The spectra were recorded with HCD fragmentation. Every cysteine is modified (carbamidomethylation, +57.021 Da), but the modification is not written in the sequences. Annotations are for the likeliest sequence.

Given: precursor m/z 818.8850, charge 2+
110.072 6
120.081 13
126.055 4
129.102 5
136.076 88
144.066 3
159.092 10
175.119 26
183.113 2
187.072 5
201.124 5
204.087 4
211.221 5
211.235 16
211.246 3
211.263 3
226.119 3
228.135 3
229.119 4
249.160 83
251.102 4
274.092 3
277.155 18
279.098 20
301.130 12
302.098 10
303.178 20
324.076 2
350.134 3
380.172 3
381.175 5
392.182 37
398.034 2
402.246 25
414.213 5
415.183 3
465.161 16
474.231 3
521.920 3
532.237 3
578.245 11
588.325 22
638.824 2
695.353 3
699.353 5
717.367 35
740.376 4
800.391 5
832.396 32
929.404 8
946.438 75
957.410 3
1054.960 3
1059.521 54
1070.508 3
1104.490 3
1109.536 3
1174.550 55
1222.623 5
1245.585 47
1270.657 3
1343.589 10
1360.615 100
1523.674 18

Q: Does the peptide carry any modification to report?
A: No modifications to list.

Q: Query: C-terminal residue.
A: Arginine, i.e. R.

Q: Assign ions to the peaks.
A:
immonium Y 136.08
immonium W 159.09
y(1)+ 175.12
DA internal 187.07
DL-CO internal 201.12
LN internal 228.14
DL internal 229.12
a(2)+ 249.16
YD-CO internal 251.10
b(2)+ 277.16
YD internal 279.10
DAD internal 302.10
y(2)+ 303.18
YDA internal 350.13
b(3)+ 392.18
y(3)+ 402.25
WVQ internal 414.21
DADL internal 415.18
YDAD internal 465.16
b(5)+ 578.25
y(4)+ 588.33
y(5)-H2O+ 699.35
y(5)+ 717.37
y(6)+ 832.40
y(7)-NH3+ 929.40
y(7)+ 946.44
y(8)+ 1059.52
y(9)+ 1174.55
y(10)+ 1245.59
y(11)-NH3+ 1343.59
y(11)+ 1360.62
y(12)+ 1523.67

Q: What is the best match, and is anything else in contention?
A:
1. IYDADLNDEWVQR	0.99

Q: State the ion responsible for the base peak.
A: For m/z 1360.615, the assignment is y(11)+: the last 11 residues (DADLNDEWVQR), charge 1+.

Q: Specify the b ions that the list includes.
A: b2, b3 and b5.

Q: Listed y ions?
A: y1, y2, y3, y4, y5, y6, y7, y8, y9, y10, y11 and y12.

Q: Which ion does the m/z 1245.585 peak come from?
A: It is y(10)+ at m/z 1245.585: the last 10 residues (ADLNDEWVQR), charge 1+.